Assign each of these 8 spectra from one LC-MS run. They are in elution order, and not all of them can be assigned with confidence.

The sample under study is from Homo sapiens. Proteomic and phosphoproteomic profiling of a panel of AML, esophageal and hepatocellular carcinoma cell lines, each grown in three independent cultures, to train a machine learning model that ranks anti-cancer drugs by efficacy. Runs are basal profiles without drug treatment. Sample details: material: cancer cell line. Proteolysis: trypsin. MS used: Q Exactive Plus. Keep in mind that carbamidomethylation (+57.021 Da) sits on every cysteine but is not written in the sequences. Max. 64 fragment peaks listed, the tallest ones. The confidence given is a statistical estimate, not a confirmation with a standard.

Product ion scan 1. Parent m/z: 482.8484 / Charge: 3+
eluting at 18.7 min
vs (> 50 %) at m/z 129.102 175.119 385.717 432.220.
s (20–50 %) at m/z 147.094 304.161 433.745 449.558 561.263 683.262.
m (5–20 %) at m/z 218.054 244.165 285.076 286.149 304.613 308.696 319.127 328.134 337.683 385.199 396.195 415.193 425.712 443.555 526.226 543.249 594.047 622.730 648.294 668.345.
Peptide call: ECRES[Phospho]GSEQER (prob. 95%)
Modifications: phosphorylation on S5; Precursor mass error: -0.6 ppm; Bond coverage: 5 of 10; Organism: Homo sapiens; Stretches of unproven order: E1-G6
Peak annotations:
y1	175.119
y2	304.161
y3	432.220
y4	561.263
y5	648.294
y2-H2O	286.149
y3-NH3	415.193
y4-H2O	543.249

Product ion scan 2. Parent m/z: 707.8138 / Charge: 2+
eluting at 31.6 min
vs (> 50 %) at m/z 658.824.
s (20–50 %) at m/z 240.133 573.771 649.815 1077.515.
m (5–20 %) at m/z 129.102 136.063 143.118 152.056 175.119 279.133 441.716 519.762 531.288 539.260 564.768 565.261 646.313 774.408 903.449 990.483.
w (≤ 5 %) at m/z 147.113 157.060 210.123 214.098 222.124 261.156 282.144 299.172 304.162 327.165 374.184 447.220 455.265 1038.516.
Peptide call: GLS[Phospho]SSEKDNIER (prob. 99%)
Modifications: phosphorylation on S3; Precursor mass error: -0.5 ppm; Bond coverage: 8 of 11; Organism: Homo sapiens; Stretches of unproven order: G1-S3, N9-I10
Peak annotations:
y1	175.119
y2	304.162
y4	531.288
y5	646.313
y6	774.408
y7	903.449
y8	990.483
y9	1077.515
y9²⁺	539.260
y10-H3PO4²⁺	573.771
b3-H3PO4	240.133
b4-H3PO4	327.165
a2	143.118
precursor-H3PO4²⁺	658.824

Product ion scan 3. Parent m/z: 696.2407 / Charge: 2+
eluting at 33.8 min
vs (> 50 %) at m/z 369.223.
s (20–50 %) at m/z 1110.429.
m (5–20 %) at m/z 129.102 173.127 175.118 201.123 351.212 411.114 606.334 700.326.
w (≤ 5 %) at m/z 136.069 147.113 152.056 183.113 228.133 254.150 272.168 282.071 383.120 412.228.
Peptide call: IS[Phospho]DS[Phospho]ESEDPPR (prob. 80%); ISDS[Phospho]ES[Phospho]EDPPR (prob. 15%)
Organism: Homo sapiens
Peak annotations, taking the likeliest candidate:
y1	175.118
y2	272.168
y3	369.223
y6	700.326
y3-H2O	351.212
b2-H3PO4	183.113

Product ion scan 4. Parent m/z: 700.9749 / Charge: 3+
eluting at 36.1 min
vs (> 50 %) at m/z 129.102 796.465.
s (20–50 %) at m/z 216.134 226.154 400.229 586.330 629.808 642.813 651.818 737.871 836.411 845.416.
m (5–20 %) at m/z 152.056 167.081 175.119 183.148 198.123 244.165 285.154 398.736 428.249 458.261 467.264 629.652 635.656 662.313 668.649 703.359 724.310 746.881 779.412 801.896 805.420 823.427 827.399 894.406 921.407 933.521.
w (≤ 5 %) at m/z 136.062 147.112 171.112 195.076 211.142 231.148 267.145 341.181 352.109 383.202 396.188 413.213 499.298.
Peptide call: SKS[Phospho]QSS[Phospho]GSSATHPISVPGAR (prob. 30%); SKS[Phospho]QSSGSS[Phospho]ATHPISVPGAR (prob. 25%); SKS[Phospho]QSSGS[Phospho]SATHPISVPGAR (prob. 20%); SKS[Phospho]QSSGSSAT[Phospho]HPISVPGAR (prob. 5%)
Organism: Homo sapiens
Peak annotations, taking the likeliest candidate:
y1	175.119
y4	400.229
y5	499.298
y6	586.330
y8	796.465
y8²⁺	398.736
y9	933.521
y9²⁺	467.264
b2	216.134
y4-NH3	383.202
y9-H2O²⁺	458.261
y15-H3PO4²⁺	703.359
y16-H3PO4²⁺	746.881
y18-H3PO4²⁺	894.406
b2-H2O	198.123
b3-H3PO4	285.154
b4-H3PO4	413.213
int(PI-CO)	183.148
int(PI)	211.142
int(SVPG)	341.181

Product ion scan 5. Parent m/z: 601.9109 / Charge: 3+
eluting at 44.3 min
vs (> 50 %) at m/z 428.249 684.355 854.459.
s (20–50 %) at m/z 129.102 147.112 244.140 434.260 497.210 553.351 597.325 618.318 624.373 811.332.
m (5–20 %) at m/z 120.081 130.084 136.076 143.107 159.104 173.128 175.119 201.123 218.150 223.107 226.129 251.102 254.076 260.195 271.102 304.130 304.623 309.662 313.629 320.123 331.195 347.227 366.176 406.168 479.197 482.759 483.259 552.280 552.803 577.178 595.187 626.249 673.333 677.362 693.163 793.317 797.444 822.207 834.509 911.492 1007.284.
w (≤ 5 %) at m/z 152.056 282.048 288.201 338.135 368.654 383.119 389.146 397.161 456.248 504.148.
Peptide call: RSS[Phospho]S[Phospho]DEQGLSYSSLK (prob. 40%); RS[Phospho]S[Phospho]SDEQGLSYSSLK (prob. 35%); RS[Phospho]SS[Phospho]DEQGLSYSSLK (prob. 20%)
Organism: Homo sapiens
Peak annotations, taking the likeliest candidate:
y1	147.112
y2	260.195
y3	347.227
y4	434.260
y5	597.325
y6	684.355
y7	797.444
y8	854.459
b2	244.140
b5	693.163
b6	822.207
b8	1007.284
b8²⁺	504.148
y1-H2O	129.102
y1-NH3	130.084
y9-H2O²⁺	482.759
b2-H2O	226.129
b5-H3PO4	595.187
int(LS-CO)	173.128
int(LS)	201.123
int(SY-CO)	223.107
int(SY)	251.102
int(SYS-H2O)	320.123
int(SYS)	338.135
Imm-Y	136.076
y9-H2O²⁺ isotope	483.259

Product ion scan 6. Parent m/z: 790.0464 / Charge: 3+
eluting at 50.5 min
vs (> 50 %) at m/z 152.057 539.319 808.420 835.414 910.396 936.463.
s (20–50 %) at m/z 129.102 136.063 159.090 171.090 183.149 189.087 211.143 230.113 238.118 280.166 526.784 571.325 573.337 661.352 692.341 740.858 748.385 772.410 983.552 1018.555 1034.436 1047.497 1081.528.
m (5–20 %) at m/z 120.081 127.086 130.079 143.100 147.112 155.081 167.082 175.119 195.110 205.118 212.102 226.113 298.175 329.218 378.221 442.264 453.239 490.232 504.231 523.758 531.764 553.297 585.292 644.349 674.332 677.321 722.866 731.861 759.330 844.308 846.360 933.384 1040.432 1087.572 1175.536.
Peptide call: GPTGPPSTLPLSTQTSSGSSTLS[Phospho]K (prob. 60%); GPTGPPSTLPLSTQTSSGSS[Phospho]TLSK (prob. 15%); GPTGPPSTLPLSTQTSSGSST[Phospho]LSK (prob. 10%); GPTGPPSTLPLSTQTSSGS[Phospho]STLSK (prob. 5%)
Organism: Homo sapiens
Peak annotations, taking the likeliest candidate:
y1	147.112
y7	759.330
y8	846.360
y9	933.384
y10	1034.436
b2	155.081
b9	808.420
b11	1018.555
y1-H2O	129.102
y3-H3PO4	329.218
y7-H3PO4	661.352
y8-H3PO4	748.385
y9-H3PO4	835.414
y10-H3PO4	936.463
b3-H2O	238.118
b8-H2O	677.321
b12-H2O	1087.572
a2	127.086
int(PLS-H2O)	280.166
int(PLS)	298.175

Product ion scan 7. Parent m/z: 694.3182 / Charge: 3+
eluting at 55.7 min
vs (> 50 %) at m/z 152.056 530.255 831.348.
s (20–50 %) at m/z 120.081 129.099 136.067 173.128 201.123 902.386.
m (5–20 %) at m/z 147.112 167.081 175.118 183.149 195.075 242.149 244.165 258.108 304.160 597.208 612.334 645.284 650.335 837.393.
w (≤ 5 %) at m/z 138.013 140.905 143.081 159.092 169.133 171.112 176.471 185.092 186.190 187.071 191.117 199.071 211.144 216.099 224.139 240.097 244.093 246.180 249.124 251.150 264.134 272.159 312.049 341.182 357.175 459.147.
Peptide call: AAVQELSSS[Phospho]ILAGEDPEER (prob. 45%); AAVQELS[Phospho]SSILAGEDPEER (prob. 40%); AAVQELSS[Phospho]SILAGEDPEER (prob. 15%)
Organism: Homo sapiens
Peak annotations, taking the likeliest candidate:
y1	175.118
y2	304.160
y4	530.255
y5	645.284
y7	831.348
y8	902.386
b2	143.081
b3	242.149
b6	612.334
b3-H2O	224.139
int(AV)	171.112
int(LS-CO)	173.128
int(GE)	187.071
int(LS)	201.123
int(QE-H2O)	240.097
int(QE)	258.108
int(VQE)	357.175

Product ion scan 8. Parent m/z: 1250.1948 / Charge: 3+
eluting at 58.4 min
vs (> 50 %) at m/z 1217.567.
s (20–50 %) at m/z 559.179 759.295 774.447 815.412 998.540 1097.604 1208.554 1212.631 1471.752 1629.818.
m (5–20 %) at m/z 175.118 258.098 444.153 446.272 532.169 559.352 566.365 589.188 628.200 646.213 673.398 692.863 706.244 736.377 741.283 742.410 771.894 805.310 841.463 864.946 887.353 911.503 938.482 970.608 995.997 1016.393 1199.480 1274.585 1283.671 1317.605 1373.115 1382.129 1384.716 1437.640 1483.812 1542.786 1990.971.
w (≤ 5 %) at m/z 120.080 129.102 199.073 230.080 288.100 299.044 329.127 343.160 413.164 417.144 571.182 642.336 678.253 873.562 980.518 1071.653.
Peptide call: SMS[Phospho]EDGGLQESNPCADDFVSASTADVSHTNLGTIR (prob. 75%); S[Phospho]MSEDGGLQESNPCADDFVSASTADVSHTNLGTIR (prob. 25%)
Organism: Homo sapiens
Peak annotations, taking the likeliest candidate:
y1	175.118
y4	446.272
y5	559.352
y6	673.398
y7	774.447
y8	911.503
y9	998.540
y10	1097.604
y11	1212.631
y12	1283.671
y12²⁺	642.336
y13	1384.716
y13²⁺	692.863
y14	1471.752
y14²⁺	736.377
y15	1542.786
y15²⁺	771.894
y16	1629.818
y16²⁺	815.412
y17²⁺	864.946
y18²⁺	938.482
y19	1990.971
y19²⁺	995.997
y23²⁺	1217.567
y24²⁺	1274.585
y9-H2O	980.518
y23-H2O²⁺	1208.554
y27-H2O²⁺	1437.640
b3-H3PO4	288.100
b4-H3PO4	417.144
b5-H3PO4	532.169
b6-H3PO4	589.188
b7-H3PO4	646.213
b8-H3PO4	759.295
b9-H3PO4	887.353
b10-H3PO4	1016.393
int(MS[Phospho])	299.044
int(PCA)	329.127
int(DGGL)	343.160
int(PCAD)	444.153
int(PCADD)	559.179
int(PCADDF)	706.244
Imm-F	120.080